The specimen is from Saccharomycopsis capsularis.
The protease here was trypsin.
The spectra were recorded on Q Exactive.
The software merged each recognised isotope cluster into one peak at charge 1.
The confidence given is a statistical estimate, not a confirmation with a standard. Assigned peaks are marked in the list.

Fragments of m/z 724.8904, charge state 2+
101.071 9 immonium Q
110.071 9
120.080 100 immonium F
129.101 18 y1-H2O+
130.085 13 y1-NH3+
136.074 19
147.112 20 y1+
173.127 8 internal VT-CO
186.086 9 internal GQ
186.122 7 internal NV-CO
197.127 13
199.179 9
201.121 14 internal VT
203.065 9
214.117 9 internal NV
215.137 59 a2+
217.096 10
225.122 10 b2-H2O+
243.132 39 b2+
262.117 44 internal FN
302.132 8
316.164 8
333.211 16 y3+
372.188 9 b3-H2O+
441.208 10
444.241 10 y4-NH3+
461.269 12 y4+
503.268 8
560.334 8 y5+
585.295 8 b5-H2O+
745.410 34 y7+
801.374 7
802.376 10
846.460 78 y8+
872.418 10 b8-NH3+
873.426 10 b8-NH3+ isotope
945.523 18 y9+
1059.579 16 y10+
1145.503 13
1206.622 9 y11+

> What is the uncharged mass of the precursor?
Take the m/z, subtract 1.00728, multiply what remains by 2, and you get 1447.766 Da.

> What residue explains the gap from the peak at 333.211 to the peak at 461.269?
The step is 128.058; glutamine (Q) has residue mass 128.059 and matches it.

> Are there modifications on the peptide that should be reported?
Negative.

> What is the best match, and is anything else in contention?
{"ELFNVTGQVQSVK": "99%"}